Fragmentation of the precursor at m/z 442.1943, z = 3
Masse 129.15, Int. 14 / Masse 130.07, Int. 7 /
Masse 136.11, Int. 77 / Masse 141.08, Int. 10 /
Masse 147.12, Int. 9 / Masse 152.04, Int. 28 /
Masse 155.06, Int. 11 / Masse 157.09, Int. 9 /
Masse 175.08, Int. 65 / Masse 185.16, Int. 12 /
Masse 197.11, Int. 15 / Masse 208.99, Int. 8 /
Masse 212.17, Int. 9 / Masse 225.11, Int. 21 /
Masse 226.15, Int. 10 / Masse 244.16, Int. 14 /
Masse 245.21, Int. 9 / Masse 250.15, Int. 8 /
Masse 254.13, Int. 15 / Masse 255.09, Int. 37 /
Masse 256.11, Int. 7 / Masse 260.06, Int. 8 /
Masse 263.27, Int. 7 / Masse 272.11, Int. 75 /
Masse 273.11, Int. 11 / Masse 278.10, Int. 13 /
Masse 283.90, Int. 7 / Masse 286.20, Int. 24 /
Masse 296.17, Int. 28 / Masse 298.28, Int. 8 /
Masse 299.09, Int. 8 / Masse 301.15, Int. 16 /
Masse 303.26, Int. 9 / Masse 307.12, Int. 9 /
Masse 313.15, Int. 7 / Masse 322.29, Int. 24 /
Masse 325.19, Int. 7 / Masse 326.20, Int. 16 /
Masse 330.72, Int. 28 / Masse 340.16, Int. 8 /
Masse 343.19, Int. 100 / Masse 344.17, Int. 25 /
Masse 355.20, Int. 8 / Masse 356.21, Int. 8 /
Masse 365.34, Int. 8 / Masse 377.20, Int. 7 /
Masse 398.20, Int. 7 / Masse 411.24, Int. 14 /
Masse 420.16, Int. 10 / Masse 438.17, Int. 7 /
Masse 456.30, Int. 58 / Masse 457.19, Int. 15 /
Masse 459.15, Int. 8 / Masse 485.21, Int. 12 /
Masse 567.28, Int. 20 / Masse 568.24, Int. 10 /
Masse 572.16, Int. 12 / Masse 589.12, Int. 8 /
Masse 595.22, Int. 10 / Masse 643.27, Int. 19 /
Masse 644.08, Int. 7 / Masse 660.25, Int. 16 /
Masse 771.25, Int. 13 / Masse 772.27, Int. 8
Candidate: ASHYS[+79.9663]DQLAPR [95%]
Molecular formula: C53H82N17O21P
Precursor mass error: +0.1 ppm
From protein: Protein transport protein Sec16A (Sec16a, E9QAT4)
Species: Mus musculus
Neutral mass: 1323.561 Da
Order not fixed by the main ion series: A1-H3, S5-Q7
Ions assigned:
Masse 129.15, Int. 14 unassigned / Masse 130.07, Int. 7 unassigned /
Masse 136.11, Int. 77 imm(Y) / Masse 141.08, Int. 10 b2-H2O+ /
Masse 147.12, Int. 9 unassigned / Masse 152.04, Int. 28 unassigned /
Masse 155.06, Int. 11 unassigned / Masse 157.09, Int. 9 y1-H2O+ /
Masse 175.08, Int. 65 y1+ / Masse 185.16, Int. 12 unassigned /
Masse 197.11, Int. 15 unassigned / Masse 208.99, Int. 8 unassigned /
Masse 212.17, Int. 9 unassigned / Masse 225.11, Int. 21 unassigned /
Masse 226.15, Int. 10 unassigned / Masse 244.16, Int. 14 unassigned /
Masse 245.21, Int. 9 unassigned / Masse 250.15, Int. 8 unassigned /
Masse 254.13, Int. 15 y2-H2O+ / Masse 255.09, Int. 37 y2-NH3+ /
Masse 256.11, Int. 7 unassigned / Masse 260.06, Int. 8 unassigned /
Masse 263.27, Int. 7 unassigned / Masse 272.11, Int. 75 y2+ /
Masse 273.11, Int. 11 unassigned / Masse 278.10, Int. 13 b3-H2O+ /
Masse 283.90, Int. 7 unassigned / Masse 286.20, Int. 24 unassigned /
Masse 296.17, Int. 28 b3+ / Masse 298.28, Int. 8 unassigned /
Masse 299.09, Int. 8 unassigned / Masse 301.15, Int. 16 unassigned /
Masse 303.26, Int. 9 unassigned / Masse 307.12, Int. 9 unassigned /
Masse 313.15, Int. 7 unassigned / Masse 322.29, Int. 24 b6-H3PO4++ /
Masse 325.19, Int. 7 y3-H2O+ / Masse 326.20, Int. 16 y3-NH3+ /
Masse 330.72, Int. 28 unassigned / Masse 340.16, Int. 8 unassigned /
Masse 343.19, Int. 100 y3+ / Masse 344.17, Int. 25 unassigned /
Masse 355.20, Int. 8 unassigned / Masse 356.21, Int. 8 unassigned /
Masse 365.34, Int. 8 unassigned / Masse 377.20, Int. 7 unassigned /
Masse 398.20, Int. 7 unassigned / Masse 411.24, Int. 14 unassigned /
Masse 420.16, Int. 10 unassigned / Masse 438.17, Int. 7 y4-H2O+ /
Masse 456.30, Int. 58 y4+ / Masse 457.19, Int. 15 y4+ iso1 /
Masse 459.15, Int. 8 b4+ / Masse 485.21, Int. 12 unassigned /
Masse 567.28, Int. 20 unassigned / Masse 568.24, Int. 10 unassigned /
Masse 572.16, Int. 12 unassigned / Masse 589.12, Int. 8 unassigned /
Masse 595.22, Int. 10 unassigned / Masse 643.27, Int. 19 b6-H3PO4+ /
Masse 644.08, Int. 7 b6-H3PO4+ iso1 / Masse 660.25, Int. 16 unassigned /
Masse 771.25, Int. 13 b7-H3PO4+ / Masse 772.27, Int. 8 b7-H3PO4+ iso1

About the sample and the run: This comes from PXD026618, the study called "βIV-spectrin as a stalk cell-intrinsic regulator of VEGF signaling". The analysed material came from Mus musculus. Conditions of this sample: material: endothelial cells; extract: phosphopeptide enrichment, TiO2. Spectra from Orbitrap Fusion Lumos. MS2 resolution: low (0.5 m/z tolerance).